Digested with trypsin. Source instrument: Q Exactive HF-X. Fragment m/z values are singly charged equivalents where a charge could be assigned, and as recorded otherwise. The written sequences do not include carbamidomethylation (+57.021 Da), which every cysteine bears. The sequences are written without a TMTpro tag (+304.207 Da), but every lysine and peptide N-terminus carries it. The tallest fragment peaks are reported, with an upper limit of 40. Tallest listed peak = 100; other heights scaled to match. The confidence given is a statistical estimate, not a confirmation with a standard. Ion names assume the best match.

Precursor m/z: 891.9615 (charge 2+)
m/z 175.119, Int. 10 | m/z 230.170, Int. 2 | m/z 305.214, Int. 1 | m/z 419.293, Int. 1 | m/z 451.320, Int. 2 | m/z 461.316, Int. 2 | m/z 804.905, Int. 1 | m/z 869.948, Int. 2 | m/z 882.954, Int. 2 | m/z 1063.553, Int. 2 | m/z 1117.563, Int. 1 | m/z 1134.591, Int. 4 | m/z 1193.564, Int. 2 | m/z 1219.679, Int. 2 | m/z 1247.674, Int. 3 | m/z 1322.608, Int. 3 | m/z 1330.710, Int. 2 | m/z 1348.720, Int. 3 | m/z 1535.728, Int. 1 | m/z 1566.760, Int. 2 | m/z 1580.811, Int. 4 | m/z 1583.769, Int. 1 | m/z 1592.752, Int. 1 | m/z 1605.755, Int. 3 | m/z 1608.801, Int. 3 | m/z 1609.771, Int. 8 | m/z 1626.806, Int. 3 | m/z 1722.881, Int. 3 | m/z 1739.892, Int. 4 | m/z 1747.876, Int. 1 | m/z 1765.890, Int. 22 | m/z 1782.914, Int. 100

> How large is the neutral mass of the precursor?
Subtract 1.00728 from the m/z and multiply the result by 2: 1781.908 Da.

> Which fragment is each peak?
175.119	y1 +R
1193.564	y9
1322.608	y10 +E
461.316	b1 +R
1063.553	b5
1134.591	b6 +A
1247.674	b7 +I
1348.720	b8 +T
1608.801	b10 +ME
804.905	b10 2+
1117.563	b6-NH3
1330.710	b8-H2O
1219.679	a7
1580.811	a10
882.954	precursor-H2O 2+
1782.914	precursor
305.214	cleaved tag

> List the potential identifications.
* REYYFAITMER [confident]

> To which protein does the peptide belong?
Succinate--CoA ligase [ADP-forming] subunit beta, mitochondrial (SUCLA2, A0A9F2QYR6), residues 169 to 179.